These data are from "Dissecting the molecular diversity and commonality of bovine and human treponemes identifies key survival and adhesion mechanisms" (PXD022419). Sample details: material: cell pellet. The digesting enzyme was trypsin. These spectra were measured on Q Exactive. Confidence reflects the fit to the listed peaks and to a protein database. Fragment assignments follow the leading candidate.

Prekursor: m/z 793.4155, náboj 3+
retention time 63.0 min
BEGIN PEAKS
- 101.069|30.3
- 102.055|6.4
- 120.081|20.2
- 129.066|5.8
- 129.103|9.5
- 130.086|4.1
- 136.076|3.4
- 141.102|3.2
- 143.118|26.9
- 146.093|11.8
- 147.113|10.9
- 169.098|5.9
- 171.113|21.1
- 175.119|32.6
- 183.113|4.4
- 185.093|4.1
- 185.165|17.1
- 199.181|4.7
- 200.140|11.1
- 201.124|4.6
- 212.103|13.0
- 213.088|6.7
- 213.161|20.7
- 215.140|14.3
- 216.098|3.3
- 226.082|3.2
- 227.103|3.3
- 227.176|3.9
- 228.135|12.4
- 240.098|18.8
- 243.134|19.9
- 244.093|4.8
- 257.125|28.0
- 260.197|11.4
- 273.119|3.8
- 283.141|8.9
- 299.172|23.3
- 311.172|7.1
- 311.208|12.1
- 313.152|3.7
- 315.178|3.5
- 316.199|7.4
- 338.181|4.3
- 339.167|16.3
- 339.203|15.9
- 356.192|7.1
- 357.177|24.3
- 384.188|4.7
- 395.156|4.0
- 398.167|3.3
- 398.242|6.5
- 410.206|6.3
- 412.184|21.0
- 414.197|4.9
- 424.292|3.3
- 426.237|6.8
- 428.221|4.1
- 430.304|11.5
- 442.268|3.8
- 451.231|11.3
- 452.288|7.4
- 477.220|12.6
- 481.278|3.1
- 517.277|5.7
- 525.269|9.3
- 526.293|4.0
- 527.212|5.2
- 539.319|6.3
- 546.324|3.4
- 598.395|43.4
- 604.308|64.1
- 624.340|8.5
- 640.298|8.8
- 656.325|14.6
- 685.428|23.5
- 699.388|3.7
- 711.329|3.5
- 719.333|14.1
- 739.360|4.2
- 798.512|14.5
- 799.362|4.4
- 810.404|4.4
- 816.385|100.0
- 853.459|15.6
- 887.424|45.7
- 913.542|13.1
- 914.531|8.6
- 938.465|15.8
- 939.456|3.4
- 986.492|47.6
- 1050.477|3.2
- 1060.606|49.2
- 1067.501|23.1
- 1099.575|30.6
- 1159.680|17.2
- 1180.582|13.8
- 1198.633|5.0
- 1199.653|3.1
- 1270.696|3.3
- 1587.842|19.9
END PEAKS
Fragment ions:
175.119 → y1 +R
517.277 → y5
604.308 → y6 +S
719.333 → y7 +D
816.385 → y8 +P
887.424 → y9 +A
986.492 → y10 +V
1099.575 → y11 +I
1198.633 → y12 +V
243.134 → b2 +IE
357.177 → b3 +N
656.325 → b6 +LAD
938.465 → b9 +PNA
1067.501 → b10 +E
1180.582 → b11 +L
273.119 → y2-NH3
799.362 → y8-NH3
339.167 → b3-H2O
1050.477 → b10-NH3
215.140 → a2
216.098 → int. SGA
228.135 → int. GAV
283.141 → int. PNA
398.167 → int. ADPN
412.184 → int. PNAE
414.197 → int. NLAD
525.269 → int. PNAEL
624.340 → int. PNAELV
102.055 → E immonium
Call: IENLADPNAELVIVAPDSGAVDR, 99%
Modifications: none
Error: +5.1 ppm
Share of listed intensity explained: 44%
Bonds covered: 14 of 22
Probably co-isolated: AVQQVFDLSPAGIIK (2+), giving y1 147.113, b2 171.113, y2 260.197, b3 299.172, y4 430.304, y6 598.395, y7 685.428, y8 798.512, y9 913.542, y10 1060.606, y11 1159.680